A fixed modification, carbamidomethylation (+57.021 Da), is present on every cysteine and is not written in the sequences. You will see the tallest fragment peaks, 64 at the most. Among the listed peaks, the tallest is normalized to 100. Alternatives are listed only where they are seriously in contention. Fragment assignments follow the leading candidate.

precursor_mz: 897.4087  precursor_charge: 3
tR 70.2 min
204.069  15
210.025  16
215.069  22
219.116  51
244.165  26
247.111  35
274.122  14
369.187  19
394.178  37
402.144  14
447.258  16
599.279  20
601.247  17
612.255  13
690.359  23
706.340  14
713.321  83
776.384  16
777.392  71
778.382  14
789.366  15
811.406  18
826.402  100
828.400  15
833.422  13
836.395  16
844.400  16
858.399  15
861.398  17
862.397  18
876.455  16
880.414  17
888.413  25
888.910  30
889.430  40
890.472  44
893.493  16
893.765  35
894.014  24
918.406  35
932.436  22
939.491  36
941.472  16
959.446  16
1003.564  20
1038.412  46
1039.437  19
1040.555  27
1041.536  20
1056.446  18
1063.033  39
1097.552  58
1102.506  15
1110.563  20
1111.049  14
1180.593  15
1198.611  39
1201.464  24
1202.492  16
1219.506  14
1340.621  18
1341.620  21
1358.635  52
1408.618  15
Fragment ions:
244.165	y2 +PK
599.279	y6
713.321	y7 +N
826.402	y8 +L
939.491	y9 +L
1040.555	y10 +T
1097.552	y11 +G
1198.611	y12 +T
1358.635	y13 +C
861.398	y16++ +SYI
247.111	b2 +M[+15.9949]V
394.178	b3 +F
1056.446	b11
1219.506	b12 +Y
1180.593	y12-H2O
1340.621	y13-H2O
1341.620	y13-NH3
1038.412	b11-H2O
1201.464	b12-H2O
219.116	a2
274.122	int IC
Ranked matches:
1. M[+15.9949]VFTSSADGGSYICTGTLLNN[-17.0265]GNSPK	outside chance
2. M[+15.9949]VFTSSADGGSYICTGTLLNNGN[-17.0265]SPK	outside chance

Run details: The digest was prepared with trypsin. Fragmentation was carried out by HCD, with Q Exactive HF-X as the instrument.